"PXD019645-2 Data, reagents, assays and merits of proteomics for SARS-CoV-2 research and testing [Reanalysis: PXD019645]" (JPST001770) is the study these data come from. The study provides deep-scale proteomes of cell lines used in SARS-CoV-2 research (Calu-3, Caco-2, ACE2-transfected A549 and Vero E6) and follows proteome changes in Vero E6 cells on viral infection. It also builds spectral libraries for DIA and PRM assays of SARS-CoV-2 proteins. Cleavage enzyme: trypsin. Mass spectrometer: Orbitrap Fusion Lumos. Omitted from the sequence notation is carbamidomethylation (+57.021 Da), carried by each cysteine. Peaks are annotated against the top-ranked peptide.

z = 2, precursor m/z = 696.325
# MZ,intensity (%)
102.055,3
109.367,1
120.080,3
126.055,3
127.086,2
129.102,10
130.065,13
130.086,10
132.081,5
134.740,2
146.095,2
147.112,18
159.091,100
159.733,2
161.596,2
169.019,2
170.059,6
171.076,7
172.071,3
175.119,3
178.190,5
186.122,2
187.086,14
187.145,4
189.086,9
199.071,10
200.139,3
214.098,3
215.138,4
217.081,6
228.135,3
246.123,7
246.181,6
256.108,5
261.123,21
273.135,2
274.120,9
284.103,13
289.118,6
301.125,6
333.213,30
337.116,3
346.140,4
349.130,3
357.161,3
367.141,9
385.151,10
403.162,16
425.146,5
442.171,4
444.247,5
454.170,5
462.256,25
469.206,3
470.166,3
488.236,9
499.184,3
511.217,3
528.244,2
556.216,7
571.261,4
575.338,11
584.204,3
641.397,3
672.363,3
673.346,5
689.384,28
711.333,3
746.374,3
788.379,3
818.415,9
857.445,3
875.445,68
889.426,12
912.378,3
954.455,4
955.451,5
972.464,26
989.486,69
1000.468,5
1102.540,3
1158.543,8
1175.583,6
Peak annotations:
147.112	y1 +K
246.181	y2 +V
333.213	y3 +S
462.256	y4 +E
575.338	y5 +I
689.384	y6 +N
818.415	y7 +E
875.445	y8 +G
989.486	y9 +N
217.081	b2 +ES
403.162	b3 +W
129.102	y1-H2O
130.086	y1-NH3
444.247	y4-H2O
672.363	y6-NH3
857.445	y8-H2O
972.464	y9-NH3
1158.543	y10-NH3
199.071	b2-H2O
385.151	b3-H2O
556.216	b5-H2O
912.378	b8-H2O
102.055	a1
189.086	a2
172.071	internal NG
200.139	internal NI-CO
228.135	internal NI
246.123	internal SW-CO
256.108	internal SW-H2O
274.120	internal SW
159.091	imm W
Suggested sequence: ESWNGENIESVK (confidence 0.99)
Calculated monoisotopic mass: 1390.6365 Da
Share of listed intensity explained: 68%
Bonds covered: 10 of 11
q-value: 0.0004
Measured neutral mass: 1390.635 Da